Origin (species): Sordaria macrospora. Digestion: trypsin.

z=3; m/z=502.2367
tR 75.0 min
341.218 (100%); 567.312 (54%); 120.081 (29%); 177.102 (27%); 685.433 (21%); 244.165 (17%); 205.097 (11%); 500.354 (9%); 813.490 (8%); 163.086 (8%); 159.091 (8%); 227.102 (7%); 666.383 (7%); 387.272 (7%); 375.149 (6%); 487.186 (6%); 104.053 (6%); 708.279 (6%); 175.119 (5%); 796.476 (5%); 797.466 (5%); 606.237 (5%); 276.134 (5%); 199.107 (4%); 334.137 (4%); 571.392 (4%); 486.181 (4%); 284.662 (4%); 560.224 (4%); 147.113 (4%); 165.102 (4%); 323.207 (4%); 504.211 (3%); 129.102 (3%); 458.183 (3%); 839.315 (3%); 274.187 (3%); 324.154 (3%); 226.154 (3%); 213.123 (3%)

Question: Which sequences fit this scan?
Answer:
#1 GFEMGWMVPEPPK, probability 0.99

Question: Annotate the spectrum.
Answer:
104.053 imm M
120.081 imm F
129.102 y1-H2O
147.113 y1
159.091 imm W
177.102 a2
199.107 internal PE-CO
205.097 b2
226.154 y2-H2O
227.102 internal PE
244.165 y2
323.207 y3-H2O
324.154 internal PEP
334.137 b3
341.218 y3
375.149 internal MGW
567.312 y5
666.383 y6
708.279 b6
839.315 b7

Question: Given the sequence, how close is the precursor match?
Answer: The error is -0.5 ppm relative to the theoretical m/z of 502.2370.

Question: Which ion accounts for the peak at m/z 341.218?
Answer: m/z 341.218 is identified as y3, representing the last 3 residues (PPK), charge 1+.

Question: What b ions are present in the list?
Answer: b2, b3, b6 and b7.

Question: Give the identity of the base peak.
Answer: m/z 341.218, ion y3, the last 3 residues (PPK), charge 1+.